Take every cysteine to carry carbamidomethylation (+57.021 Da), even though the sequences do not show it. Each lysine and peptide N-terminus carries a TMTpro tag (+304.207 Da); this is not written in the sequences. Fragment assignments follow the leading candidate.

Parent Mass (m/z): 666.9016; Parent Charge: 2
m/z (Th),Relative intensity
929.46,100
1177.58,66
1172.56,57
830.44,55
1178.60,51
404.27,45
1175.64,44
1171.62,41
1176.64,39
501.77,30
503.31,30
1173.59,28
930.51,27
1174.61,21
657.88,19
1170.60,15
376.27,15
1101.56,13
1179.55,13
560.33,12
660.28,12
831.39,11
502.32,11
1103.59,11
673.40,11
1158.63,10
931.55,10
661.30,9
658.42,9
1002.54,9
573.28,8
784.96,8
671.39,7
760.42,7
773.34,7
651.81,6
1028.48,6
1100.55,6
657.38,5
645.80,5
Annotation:
mz,ion
573.28,y6
660.28,y7 +S
773.34,y8 +L
830.44,y9 +G
929.46,y10 +V
404.27,b1 +V
503.31,b2 +V
560.33,b3 +G
673.40,b4 +L
760.42,b5 +S
931.55,b7 +GN
1002.54,b8 +A
1101.56,b9 +V
1158.63,b10 +G
376.27,a1
657.88,prec-H2O++
831.39,y9 iso1
930.51,y10 iso1
Top hit: VVGLSGNAVGR (confident, 99%)
Mods: only the fixed ones
Chemical formula: C51[13C]7H102N16[15N]2O17
Mass error: +3.0 ppm
Specificity: one end was not made by the enzyme
Order taken from the database: G6-N7

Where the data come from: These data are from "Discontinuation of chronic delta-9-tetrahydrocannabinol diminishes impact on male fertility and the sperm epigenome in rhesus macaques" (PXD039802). Source species: Macaca mulatta. Seminal fluid proteins digested on S-Trap micro with trypsin, labelled with TMTpro 18-plex in two plexes with pooled references; 2D reversed-phase fractionation (20 fractions), 140-min LC, Orbitrap Fusion SPS-MS3. Recorded for this sample: run type: fraction series; material: seminal fluid; mixed conditions: pre-THC, moderate THC, heavy THC and post-discontinuation samples plus pooled reference. For digestion, trypsin was used. Spectra were acquired on Orbitrap Fusion. Fragments were measured at unit resolution, so match them within 0.5 m/z.